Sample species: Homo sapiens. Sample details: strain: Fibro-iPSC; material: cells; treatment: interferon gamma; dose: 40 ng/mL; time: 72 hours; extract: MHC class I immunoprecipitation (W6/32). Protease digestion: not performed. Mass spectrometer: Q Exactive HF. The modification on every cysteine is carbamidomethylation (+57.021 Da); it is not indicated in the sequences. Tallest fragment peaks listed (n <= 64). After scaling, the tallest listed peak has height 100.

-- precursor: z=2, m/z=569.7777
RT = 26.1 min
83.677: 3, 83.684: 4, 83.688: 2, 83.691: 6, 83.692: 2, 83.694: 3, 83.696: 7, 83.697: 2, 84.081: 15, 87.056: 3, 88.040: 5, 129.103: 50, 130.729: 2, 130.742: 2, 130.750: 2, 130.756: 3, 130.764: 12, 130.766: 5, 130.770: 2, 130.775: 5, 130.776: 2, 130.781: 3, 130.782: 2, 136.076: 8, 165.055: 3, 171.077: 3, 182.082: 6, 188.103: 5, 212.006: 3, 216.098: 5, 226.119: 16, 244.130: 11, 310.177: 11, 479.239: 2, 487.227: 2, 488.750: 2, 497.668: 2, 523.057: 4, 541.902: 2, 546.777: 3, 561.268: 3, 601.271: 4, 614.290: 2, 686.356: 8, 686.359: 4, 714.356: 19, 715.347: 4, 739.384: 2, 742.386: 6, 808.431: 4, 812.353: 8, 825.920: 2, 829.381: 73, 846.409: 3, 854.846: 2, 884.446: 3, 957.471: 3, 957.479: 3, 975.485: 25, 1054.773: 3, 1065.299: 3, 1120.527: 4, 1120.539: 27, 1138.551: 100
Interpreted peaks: 84.081 (imm(K-NH3)); 87.056 (a1); 88.040 (imm(D)); 136.076 (imm(Y)); 182.082 (y1); 188.103 (a2); 216.098 (b2); 310.177 (y2); 479.239 (b8++); 487.227 (b4); 561.268 (parent-NH3++); 601.271 (b5); 686.359 (a6); 714.356 (b6); 808.431 (y6); 812.353 (b7-NH3); 829.381 (b7); 957.479 (b8); 1138.551 (parent)
Suggested sequence: NTDRNIDKY
Confidence: confident
Mods: none; Calculated monoisotopic mass: 1137.5415 Da; Error: -0.5 ppm; Intensity explained: 51%; Bond coverage: 7 of 8; Source protein: Protein TASOR (TASOR, Q9UK61)